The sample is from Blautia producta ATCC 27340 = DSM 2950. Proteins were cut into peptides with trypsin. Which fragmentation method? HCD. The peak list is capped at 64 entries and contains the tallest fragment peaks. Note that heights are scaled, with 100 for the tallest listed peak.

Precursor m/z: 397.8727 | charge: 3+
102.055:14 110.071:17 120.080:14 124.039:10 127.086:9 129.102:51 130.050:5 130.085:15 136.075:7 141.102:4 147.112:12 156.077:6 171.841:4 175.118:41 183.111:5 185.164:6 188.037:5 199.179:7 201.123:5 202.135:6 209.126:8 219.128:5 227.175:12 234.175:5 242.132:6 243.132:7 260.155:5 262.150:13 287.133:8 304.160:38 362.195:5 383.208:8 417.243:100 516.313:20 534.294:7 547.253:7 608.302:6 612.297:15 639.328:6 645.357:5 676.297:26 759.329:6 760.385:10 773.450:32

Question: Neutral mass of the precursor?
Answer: The expression (m/z − 1.00728) × 3 evaluates to 1190.596 Da.

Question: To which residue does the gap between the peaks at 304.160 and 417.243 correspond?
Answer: A difference of 113.083 is observed; it matches leucine or isoleucine (L/I), residue mass 113.084.

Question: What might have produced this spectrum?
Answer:
1. GM(ox)KVDEVIER: 99%

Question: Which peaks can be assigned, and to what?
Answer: 175.118 is y1+, 304.160 is y2+, 417.243 is y3+, 209.126 is y3++, 516.313 is y4+, 645.357 is y5+, 760.385 is y6+, 547.253 is b5+, 676.297 is b6+, 287.133 is y2-NH3+, 612.297 is b6-CH4SO+, 243.132 is internal IE, 102.055 is immonium E

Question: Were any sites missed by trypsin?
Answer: 1, on the C-terminal side of K3.

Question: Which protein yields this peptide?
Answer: ribonucleoside-diphosphate reductase (GXM18_12365, A0ABX6J801), residues 45 to 54.

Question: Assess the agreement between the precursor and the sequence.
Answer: theoretical_mz=397.8728; error=-0.2 ppm.

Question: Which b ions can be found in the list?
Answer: b5 and b6.